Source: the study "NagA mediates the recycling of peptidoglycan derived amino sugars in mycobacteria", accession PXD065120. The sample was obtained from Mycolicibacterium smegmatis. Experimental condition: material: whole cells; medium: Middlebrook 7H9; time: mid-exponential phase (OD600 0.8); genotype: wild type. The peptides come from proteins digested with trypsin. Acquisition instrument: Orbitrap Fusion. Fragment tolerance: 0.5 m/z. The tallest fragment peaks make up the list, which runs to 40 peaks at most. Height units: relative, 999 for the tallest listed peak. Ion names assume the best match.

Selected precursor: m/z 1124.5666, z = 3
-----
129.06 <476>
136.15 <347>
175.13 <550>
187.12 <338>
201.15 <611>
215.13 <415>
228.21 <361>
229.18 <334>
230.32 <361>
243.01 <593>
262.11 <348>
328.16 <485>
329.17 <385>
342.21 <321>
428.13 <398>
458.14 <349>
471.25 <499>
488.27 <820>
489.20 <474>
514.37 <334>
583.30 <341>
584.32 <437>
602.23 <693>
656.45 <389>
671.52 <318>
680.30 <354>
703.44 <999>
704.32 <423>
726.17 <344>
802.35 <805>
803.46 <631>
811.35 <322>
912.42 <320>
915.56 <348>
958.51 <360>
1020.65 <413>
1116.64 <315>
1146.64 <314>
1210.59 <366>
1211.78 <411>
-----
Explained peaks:
175.13  y1 +R
262.11  y2 +S
488.27  y4 +PE
602.23  y5 +N
703.44  y6 +T
802.35  y7 +V
915.56  y8 +L
328.16  b3 +LDV
811.35  b7
1211.78  b11
201.15  a2
704.32  y6+i
Plausible peptides:
1. LDVIELQAEAEKLDAEFAELNDLVTNPESR - very likely, 90%
Modified residues: none
Molecular formula: C146H235N37O54
Monoisotopic mass: 3370.6780 Da
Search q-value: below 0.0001
Source protein: Topoisomerase subunit TopoM (topoM, A0QPN1)
Species: Mycolicibacterium smegmatis
Measured neutral mass: 3370.678 Da
Residues whose order the peaks leave open: L1-V3, I4-Q7, A8-E11, K12-D22, P27-E28